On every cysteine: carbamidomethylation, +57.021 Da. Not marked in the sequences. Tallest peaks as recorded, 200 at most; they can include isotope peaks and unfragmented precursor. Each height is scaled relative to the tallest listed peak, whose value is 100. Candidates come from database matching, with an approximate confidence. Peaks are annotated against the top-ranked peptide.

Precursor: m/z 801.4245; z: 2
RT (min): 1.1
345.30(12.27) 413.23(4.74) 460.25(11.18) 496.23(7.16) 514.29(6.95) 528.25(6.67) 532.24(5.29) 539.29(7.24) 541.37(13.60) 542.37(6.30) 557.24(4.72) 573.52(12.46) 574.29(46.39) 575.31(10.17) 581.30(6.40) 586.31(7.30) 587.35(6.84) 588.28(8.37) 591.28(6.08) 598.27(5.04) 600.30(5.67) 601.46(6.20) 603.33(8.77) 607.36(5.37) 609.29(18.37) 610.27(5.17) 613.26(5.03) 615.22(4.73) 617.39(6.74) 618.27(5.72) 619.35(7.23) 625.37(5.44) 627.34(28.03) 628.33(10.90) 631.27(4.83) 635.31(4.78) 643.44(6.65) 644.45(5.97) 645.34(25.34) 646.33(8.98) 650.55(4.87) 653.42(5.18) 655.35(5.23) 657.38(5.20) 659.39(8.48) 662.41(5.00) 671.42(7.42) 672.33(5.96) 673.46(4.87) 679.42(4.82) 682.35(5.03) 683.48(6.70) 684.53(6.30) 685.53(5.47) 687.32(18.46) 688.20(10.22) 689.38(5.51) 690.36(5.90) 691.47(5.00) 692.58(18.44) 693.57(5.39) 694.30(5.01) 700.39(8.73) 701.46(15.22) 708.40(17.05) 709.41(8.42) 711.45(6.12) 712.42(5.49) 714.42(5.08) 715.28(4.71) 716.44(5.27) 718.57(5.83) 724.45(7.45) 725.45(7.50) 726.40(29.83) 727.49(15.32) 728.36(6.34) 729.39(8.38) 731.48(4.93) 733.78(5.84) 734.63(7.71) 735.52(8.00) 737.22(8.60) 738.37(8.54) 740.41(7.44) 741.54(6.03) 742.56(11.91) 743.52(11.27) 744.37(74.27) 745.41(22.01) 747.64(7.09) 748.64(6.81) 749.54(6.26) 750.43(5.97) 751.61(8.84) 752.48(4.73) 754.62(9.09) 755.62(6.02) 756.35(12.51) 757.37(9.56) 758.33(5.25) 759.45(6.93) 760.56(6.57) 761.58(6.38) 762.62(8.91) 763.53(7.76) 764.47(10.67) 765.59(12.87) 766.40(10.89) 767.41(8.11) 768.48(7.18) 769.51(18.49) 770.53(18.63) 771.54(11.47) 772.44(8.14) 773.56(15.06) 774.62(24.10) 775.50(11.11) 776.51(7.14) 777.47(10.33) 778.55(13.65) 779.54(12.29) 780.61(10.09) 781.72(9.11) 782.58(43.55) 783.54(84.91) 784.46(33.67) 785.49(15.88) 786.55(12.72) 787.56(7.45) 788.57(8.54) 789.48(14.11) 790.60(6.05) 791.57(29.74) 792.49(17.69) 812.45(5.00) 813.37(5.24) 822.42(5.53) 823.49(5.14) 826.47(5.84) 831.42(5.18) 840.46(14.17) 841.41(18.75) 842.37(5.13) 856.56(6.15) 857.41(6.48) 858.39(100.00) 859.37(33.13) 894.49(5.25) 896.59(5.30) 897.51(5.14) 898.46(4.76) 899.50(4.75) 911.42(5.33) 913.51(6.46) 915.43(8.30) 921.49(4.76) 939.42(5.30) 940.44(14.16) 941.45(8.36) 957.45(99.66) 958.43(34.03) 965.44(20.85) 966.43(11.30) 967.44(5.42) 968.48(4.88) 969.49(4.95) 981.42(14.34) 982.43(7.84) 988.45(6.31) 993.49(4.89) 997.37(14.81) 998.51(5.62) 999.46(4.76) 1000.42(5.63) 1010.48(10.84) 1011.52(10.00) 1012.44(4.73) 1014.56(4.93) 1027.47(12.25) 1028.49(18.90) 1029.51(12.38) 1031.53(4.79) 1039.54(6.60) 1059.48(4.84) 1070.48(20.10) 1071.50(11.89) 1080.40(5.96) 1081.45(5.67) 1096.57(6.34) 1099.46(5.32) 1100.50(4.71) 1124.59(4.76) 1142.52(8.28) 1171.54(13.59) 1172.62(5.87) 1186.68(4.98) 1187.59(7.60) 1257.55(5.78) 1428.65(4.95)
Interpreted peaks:
345.30	y3+
413.23	b4-H2O+
460.25	y4+
514.29	b5-H2O+
532.24	b5+
557.24	y5-NH3+
574.29	y5+
575.31	y5+ 13C
627.34	b6-H2O+
628.33	b6-H2O+ 13C
645.34	b6+
646.33	b6+ 13C
687.32	y6+
688.20	y6+ 13C
701.46	y13++
726.40	b7-H2O+
727.49	b7-H2O+ 13C
744.37	y7+
745.41	y7+ 13C
840.46	b8-H2O+ or y8-H2O+
841.41	b8-NH3+ or y8-NH3+
858.39	y8+
859.37	y8+ 13C
915.43	b9+
939.42	y9-H2O+
940.44	y9-NH3+
941.45	y9-NH3+ 13C
957.45	y9+
958.43	y9+ 13C
1010.48	b10-H2O+
1028.49	b10+
1029.51	b10+ 13C
1070.48	y10+
1071.50	y10+ 13C
1124.59	b11-H2O+
1142.52	b11+
1171.54	y11+
1172.62	y11+ 13C
1257.55	b12+
Sequence: VTTETIVNGINDGLR
Assignment confidence: confident
Modifications: none; Monoisotopic mass: 1600.8420 Da; Precursor error: -4.7 ppm; Share of listed intensity explained: 36%; Measured neutral mass: 1600.834 Da; Order not shown by the fragments: V1-T2, T3-E4, G13-R15

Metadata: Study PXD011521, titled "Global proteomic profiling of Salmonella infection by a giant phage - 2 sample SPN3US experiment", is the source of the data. The sample was digested using trypsin. Mass spectrometer: LTQ Orbitrap Velos. Expect fragment mass errors of up to 0.5 m/z.